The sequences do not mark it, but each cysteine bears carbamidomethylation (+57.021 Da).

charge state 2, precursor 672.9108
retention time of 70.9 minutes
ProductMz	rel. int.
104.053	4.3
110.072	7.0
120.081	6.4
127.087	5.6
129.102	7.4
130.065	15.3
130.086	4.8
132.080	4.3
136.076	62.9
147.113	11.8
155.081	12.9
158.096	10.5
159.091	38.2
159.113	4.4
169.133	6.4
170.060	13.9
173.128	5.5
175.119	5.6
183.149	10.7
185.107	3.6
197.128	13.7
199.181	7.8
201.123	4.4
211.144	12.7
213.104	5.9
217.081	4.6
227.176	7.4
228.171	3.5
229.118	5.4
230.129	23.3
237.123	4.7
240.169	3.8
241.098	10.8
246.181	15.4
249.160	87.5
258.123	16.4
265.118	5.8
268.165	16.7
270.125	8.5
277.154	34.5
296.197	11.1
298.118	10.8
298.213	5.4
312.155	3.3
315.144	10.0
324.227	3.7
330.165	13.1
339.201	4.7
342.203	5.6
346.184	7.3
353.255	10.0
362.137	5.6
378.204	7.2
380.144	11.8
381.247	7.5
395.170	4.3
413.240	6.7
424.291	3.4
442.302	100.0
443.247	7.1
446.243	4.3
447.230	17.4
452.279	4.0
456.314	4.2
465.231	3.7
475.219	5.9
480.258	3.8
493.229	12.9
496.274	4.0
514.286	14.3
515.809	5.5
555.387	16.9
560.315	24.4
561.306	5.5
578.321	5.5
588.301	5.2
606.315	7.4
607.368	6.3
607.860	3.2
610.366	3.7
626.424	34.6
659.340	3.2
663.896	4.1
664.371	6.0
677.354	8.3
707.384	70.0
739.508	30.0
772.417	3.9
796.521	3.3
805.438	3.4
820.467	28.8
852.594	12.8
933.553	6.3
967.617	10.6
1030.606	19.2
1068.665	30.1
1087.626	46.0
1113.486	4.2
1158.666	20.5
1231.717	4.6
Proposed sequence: IYTDLLAIPVVK
Certainty: 99%
Also possible: none
Bonds covered: 9 of 11
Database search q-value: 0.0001
Protein match: Bifunctional glutamate/proline--tRNA ligase (PSYICH_LOCUS12295, A0A9P0GDY6)
Organism: Psylliodes chrysocephalus
Peak identities: y1 at 147.113 | y2 at 246.181 | y4 at 442.302 | y5 at 555.387 | y6 at 626.424 | y7 at 739.508 | y8 at 852.594 | y9 at 967.617 | y10 at 1068.665 | b2 at 277.154 | b3 at 378.204 | b4 at 493.229 | b5 at 606.315 | y1-H2O at 129.102 | y1-NH3 at 130.086 | y2-H2O at 228.171 | y4-H2O at 424.291 | y11-H2O^2 at 607.368 | y11-NH3^2 at 607.860 | b4-H2O at 475.219 | b5-H2O at 588.301 | b7-H2O at 772.417 | a2 at 249.160 | a4 at 465.231 | a5 at 578.321 | PV-CO internal at 169.133 | IP-CO internal at 183.149 | PV internal at 197.128 | LL-CO internal at 199.181 | DL-CO internal at 201.123 | IP internal at 211.144 | TD internal at 217.081 | LL internal at 227.176 | DL internal at 229.118 | YT-CO internal at 237.123 | YT internal at 265.118 | PVV internal at 296.197 | LLA internal at 298.213 | TDL-H2O internal at 312.155 | TDL internal at 330.165 | DLL internal at 342.203 | YTD-H2O internal at 362.137 | YTD internal at 380.144 | AIPV internal at 381.247 | DLLA internal at 413.240 | TDLL internal at 443.247 | imm. Y at 136.076
Probable co-eluting peptide: WAGPLIFITGNR (2+, m/z 672.87): y1 at 175.119 | b2 at 258.123 | b3 at 315.144 | y3 at 346.184 | y4 at 447.230 | y5 at 560.315 | y6 at 707.384 | y7 at 820.467 | y8 at 933.553 | y9 at 1030.606 | y10 at 1087.626 | y11 at 1158.666

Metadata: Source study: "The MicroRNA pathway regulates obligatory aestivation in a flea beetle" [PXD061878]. The biological source of the sample is Psylliodes chrysocephalus. Sample details: material: whole body, adult females (pool of 4). Proteolysis: trypsin. Fragment spectra were generated by HCD and measured on Q Exactive.